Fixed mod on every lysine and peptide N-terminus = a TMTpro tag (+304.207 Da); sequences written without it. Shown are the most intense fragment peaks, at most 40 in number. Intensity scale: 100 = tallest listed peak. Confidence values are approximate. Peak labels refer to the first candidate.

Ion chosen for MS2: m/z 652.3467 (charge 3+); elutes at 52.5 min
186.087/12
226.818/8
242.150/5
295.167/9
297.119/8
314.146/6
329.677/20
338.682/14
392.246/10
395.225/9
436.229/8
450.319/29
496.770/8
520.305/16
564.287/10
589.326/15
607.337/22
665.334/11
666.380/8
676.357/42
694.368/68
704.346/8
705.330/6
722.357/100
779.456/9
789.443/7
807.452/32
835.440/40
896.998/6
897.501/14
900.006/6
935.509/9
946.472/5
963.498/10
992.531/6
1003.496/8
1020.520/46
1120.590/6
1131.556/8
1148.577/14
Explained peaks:
436.229: y3
564.287: y4
665.334: y5
722.357: y6
835.440: y7
963.498: y8
1020.520: y9
1148.577: y10
392.246: b1
520.305: b2
607.337: b3
694.368: b4
807.452: b5
935.509: b6
992.531: b7
1120.590: b8
704.346: y6-H2O
705.330: y6-NH3
946.472: y8-NH3
1003.496: y9-NH3
1131.556: y10-NH3
589.326: b3-H2O
676.357: b4-H2O
789.443: b5-H2O
779.456: a5
186.087: internal QG
242.150: internal LQ
314.146: internal QGQ
Candidate: SQSSLQGQIGTQNFR
P(correct): 0.60
Other contenders: SQSSLQGQLGTQNFR 0.40
Neutral mass: 1954.018 Da

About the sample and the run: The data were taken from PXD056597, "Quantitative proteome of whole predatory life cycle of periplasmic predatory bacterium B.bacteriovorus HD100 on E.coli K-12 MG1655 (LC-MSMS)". Organism of origin: Bdellovibrio bacteriovorus HD100. Experimental condition: strain: HD100 and K-12 MG1655; material: cell pellet; genotype: wild type; medium: Ca/HEPES buffer. The enzyme used for digestion was trypsin. MS/MS acquired on Orbitrap Fusion Lumos.